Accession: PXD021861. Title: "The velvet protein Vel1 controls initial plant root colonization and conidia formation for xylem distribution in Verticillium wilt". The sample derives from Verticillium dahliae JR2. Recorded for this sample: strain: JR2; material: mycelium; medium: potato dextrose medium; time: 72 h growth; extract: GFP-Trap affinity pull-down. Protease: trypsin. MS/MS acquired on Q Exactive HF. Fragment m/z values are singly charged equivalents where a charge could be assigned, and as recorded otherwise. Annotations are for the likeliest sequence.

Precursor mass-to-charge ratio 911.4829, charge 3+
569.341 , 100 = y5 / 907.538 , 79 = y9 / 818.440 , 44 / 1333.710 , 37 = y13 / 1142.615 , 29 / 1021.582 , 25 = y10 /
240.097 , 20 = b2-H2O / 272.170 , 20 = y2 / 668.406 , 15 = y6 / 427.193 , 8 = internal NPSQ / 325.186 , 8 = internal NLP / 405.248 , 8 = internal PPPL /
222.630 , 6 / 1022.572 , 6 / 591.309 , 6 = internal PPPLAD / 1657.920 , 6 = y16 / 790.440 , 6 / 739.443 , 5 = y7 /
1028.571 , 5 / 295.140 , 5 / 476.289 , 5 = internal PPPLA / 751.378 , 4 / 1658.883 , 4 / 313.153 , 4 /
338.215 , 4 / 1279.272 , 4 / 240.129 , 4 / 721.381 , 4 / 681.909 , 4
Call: [Acetyl]-SQPPPLADNLPLNPSQNPAAVPSIPR - 0.90
Calculated monoisotopic mass: 2731.4293 Da
Error: -0.9 ppm
Intensity explained: 72%
Cleavages seen: 8 of 25
Precursor neutral mass: 2731.427 Da